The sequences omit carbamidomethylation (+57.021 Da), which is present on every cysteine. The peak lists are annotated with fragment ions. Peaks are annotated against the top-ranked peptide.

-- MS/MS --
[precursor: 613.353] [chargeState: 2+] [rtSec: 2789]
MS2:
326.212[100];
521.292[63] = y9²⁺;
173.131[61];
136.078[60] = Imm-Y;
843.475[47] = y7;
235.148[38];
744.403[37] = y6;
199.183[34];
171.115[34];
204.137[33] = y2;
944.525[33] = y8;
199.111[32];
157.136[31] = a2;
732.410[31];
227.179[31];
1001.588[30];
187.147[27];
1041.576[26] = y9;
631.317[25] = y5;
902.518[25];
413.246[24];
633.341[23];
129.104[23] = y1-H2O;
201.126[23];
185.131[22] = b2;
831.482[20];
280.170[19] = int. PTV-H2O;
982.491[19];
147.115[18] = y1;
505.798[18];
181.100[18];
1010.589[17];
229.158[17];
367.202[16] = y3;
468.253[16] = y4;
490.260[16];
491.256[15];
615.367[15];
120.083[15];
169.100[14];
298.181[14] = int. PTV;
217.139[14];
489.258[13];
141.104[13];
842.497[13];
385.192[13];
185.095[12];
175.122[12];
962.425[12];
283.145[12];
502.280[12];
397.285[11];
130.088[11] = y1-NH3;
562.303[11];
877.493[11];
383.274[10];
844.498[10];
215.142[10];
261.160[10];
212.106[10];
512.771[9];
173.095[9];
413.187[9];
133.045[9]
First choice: IAPTVLYTYGK, 99%
Molecular formula: C59H92N12O16; Calculated mass: 1224.6754 Da; Bonds covered: 9 of 10; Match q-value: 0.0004; Protein's organism: Brochothrix thermosphacta

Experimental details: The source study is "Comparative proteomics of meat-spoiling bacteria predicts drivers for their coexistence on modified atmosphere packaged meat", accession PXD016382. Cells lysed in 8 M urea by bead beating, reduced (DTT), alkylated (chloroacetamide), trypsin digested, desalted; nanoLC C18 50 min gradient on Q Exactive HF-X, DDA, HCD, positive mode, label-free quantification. Enzyme used for proteolysis: trypsin. Peptides were fragmented with HCD and the spectra were recorded on Q Exactive HF-X.